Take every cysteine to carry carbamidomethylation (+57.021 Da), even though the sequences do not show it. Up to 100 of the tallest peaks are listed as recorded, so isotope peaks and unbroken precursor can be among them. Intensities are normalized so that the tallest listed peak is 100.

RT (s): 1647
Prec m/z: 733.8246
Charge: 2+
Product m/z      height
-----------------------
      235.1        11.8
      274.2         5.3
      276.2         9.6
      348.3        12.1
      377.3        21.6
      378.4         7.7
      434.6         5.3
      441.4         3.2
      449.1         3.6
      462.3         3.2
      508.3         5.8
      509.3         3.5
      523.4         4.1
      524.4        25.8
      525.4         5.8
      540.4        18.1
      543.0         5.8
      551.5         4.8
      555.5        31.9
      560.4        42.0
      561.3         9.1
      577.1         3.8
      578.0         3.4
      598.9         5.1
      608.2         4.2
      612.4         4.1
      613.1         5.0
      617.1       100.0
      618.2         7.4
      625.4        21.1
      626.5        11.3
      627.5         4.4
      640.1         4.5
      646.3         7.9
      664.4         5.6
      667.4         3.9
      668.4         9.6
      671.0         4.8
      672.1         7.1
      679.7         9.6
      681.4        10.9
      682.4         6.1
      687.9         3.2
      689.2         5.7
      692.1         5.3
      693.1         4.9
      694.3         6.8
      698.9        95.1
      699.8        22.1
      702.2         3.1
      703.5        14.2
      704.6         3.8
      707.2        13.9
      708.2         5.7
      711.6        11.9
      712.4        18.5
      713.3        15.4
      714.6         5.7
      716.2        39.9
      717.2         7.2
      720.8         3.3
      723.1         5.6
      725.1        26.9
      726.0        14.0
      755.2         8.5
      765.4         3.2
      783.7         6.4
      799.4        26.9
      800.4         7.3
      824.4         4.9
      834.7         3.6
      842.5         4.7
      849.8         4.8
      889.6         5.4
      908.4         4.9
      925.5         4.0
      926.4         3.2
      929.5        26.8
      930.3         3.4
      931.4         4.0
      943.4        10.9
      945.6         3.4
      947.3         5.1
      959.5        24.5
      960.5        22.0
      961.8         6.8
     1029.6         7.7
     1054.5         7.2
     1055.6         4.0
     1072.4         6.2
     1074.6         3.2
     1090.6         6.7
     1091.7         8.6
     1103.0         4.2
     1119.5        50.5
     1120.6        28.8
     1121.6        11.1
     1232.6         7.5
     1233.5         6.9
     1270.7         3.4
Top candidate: SFICCSSTFTTR 99%
Elemental formula: C61H95N17O21S2
Share of listed intensity explained: 45%
Bonds covered: 9 of 11
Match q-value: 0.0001
Protein match: Butyryl-CoA:acetate CoA-transferase (B2M23_20590, A0AAC9QXY4)
Location: 361-372
Residues the ladder does not order: S1-F2, T11-R12
Matched peaks:
ion	m/z
b2	235.1
y2	276.2
b3	348.3
y3	377.3
y3 iso1	378.4
b4	508.3
y4	524.4
y4 iso1	525.4
y9^2	560.4
y10^2	617.1
y5	625.4
y5 iso1	626.5
b5	668.4
y11-H2O^2	681.4
y6	712.4
parent-H2O^2	725.1
y7	799.4
y7 iso1	800.4
b7-H2O	824.4
b7	842.5
b8	943.4
y8	959.5
b9-H2O	1072.4
b9	1090.6
y9	1119.5
y9 iso1	1120.6
y10	1232.6
y10 iso1	1233.5

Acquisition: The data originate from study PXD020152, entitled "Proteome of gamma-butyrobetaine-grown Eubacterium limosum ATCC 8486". The sample was sourced from Eubacterium limosum. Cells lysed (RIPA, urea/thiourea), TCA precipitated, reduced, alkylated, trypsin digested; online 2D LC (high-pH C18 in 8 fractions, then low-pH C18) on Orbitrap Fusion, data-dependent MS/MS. Experimental condition: strain: ATCC 8486; genome: CP019962.1; material: cells; treatment: gamma-butyrobetaine as growth substrate; dose: 50 mM; medium: defined anaerobic low salt medium. The peptides come from proteins digested with trypsin. Measured on Orbitrap Fusion. Fragment tolerance: 0.5 m/z.